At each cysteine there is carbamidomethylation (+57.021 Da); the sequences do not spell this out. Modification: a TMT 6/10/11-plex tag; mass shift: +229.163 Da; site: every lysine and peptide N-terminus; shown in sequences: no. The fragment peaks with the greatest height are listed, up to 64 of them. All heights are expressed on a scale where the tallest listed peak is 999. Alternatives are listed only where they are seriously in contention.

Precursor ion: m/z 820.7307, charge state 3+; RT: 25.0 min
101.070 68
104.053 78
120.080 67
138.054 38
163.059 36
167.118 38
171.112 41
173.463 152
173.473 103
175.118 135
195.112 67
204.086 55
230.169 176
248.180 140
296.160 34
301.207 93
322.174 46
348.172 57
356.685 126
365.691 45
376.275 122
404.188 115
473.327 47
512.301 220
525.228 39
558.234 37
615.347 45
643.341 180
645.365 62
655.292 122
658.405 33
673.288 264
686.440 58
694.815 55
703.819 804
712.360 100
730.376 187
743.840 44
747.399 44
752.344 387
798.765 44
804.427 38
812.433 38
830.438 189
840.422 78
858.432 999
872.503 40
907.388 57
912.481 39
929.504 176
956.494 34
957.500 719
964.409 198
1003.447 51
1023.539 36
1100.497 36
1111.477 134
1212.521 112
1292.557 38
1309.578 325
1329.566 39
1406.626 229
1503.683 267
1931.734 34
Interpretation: APNMSQVPPPTFGSFPGDNDR
P(correct): 99%
Lower-ranked matches: none close
Modified residues: only the fixed ones | Elemental formula: C105[13C]4H163N28[15N]O34S | Theoretical neutral mass: 2459.1742 Da | Precursor error: -1.6 ppm | Share of listed intensity explained: 80% | Bonds covered: 15 of 20 | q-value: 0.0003 | Protein: MIF4G domain-containing protein (CTHT_0071550, G0SFP0) | Protein positions: 175-195 | Species: Chaetomium thermophilum | Neutral mass: 2459.170 Da
Fragment matches:
101.070 68 Imm-Q
104.053 78 Imm-M
120.080 67 Imm-F
138.054 38 n/a
163.059 36 n/a
167.118 38 internal PP-CO
171.112 41 n/a
173.463 152 n/a
173.473 103 n/a
175.118 135 y1
195.112 67 internal PP
204.086 55 n/a
230.169 176 tag ion
248.180 140 n/a
296.160 34 internal PPT
301.207 93 b1
322.174 46 n/a
348.172 57 n/a
356.685 126 n/a
365.691 45 n/a
376.275 122 n/a
404.188 115 y3
473.327 47 n/a
512.301 220 b3
525.228 39 n/a
558.234 37 internal PNMSQ
615.347 45 a4
643.341 180 b4
645.365 62 n/a
655.292 122 y12²⁺
658.405 33 n/a
673.288 264 y6
686.440 58 n/a
694.815 55 y13-H2O²⁺
703.819 804 y13²⁺
712.360 100 b5-H2O
730.376 187 b5
743.840 44 n/a
747.399 44 n/a
752.344 387 y14²⁺
798.765 44 n/a
804.427 38 n/a
812.433 38 n/a
830.438 189 a6
840.422 78 b6-H2O
858.432 999 b6
872.503 40 n/a
907.388 57 y8
912.481 39 n/a
929.504 176 a7
956.494 34 n/a
957.500 719 b7
964.409 198 y9
1003.447 51 n/a
1023.539 36 n/a
1100.497 36 n/a
1111.477 134 y10
1212.521 112 y11
1292.557 38 y12-NH3
1309.578 325 y12
1329.566 39 n/a
1406.626 229 y13
1503.683 267 y14
1931.734 34 n/a

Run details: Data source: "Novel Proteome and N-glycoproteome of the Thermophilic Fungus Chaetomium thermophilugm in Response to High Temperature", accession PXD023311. Species: Thermochaetoides thermophila. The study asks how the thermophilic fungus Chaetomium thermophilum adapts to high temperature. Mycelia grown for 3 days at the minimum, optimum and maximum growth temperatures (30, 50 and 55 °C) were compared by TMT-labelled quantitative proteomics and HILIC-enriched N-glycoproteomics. Conditions of this sample: strain: CGMCC 3.17990; material: mycelium; medium: CCM medium; time: 3 days growth; temperature: 30, 50 and 55 °C mixed in one TMT set; fraction: 6. The proteins were cleaved with trypsin. The spectra come from Q Exactive Plus, and fragmentation was by HCD.